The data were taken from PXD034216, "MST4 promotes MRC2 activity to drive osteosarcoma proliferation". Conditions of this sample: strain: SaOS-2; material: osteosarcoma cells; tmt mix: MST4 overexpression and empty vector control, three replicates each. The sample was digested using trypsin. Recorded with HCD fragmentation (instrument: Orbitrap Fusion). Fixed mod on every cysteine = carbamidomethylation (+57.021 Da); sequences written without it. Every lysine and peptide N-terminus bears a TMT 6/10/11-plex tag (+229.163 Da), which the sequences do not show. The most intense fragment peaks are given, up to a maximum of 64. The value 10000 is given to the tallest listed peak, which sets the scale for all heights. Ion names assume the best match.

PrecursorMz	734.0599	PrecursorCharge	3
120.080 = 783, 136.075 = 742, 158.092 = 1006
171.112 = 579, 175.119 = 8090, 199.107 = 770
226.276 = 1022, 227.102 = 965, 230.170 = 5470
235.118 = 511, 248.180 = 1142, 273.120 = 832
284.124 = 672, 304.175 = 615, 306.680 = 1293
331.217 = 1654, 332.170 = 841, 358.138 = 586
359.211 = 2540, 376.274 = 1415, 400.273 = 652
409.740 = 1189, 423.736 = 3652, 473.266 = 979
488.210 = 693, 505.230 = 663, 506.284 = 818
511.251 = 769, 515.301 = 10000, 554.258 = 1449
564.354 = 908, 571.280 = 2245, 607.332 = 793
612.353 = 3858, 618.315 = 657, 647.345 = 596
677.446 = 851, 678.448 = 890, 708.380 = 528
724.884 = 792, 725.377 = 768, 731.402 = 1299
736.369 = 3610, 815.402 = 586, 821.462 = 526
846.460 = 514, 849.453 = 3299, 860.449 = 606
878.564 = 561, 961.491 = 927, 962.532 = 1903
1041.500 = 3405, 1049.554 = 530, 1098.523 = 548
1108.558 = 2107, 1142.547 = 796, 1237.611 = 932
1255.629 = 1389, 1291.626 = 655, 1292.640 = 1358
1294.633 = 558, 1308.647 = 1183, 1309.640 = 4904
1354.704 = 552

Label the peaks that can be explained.
y1-NH3 at 158.092; int. TP-CO at 171.112; y1 at 175.119; int. TP at 199.107; int. PE at 227.102; cleaved tag at 230.170; int. PH at 235.118; y2-NH3 at 273.120; int. PPH at 332.170; b2 at 400.273; b6++ at 423.736; b7++ at 473.266; b3 at 515.301; y5-NH3 at 554.258; y5 at 571.280; b4 at 612.353; y7 at 815.402; b6 at 846.460; y9 at 1041.500; y10 at 1142.547; y11-H2O at 1237.611; y11 at 1255.629; y12 at 1354.704

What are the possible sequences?
GIDPPHVLTPEMIPPSDR - secure

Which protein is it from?
Epidermal growth factor receptor substrate 15 (EPS15, P42566), residues 296 to 313.

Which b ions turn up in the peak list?
b2, b3, b4, b6 and b7.

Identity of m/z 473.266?
Peak m/z 473.266 -> b7++: the first 7 residues (GIDPPHV), charge 2+.

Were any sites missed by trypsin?
None present.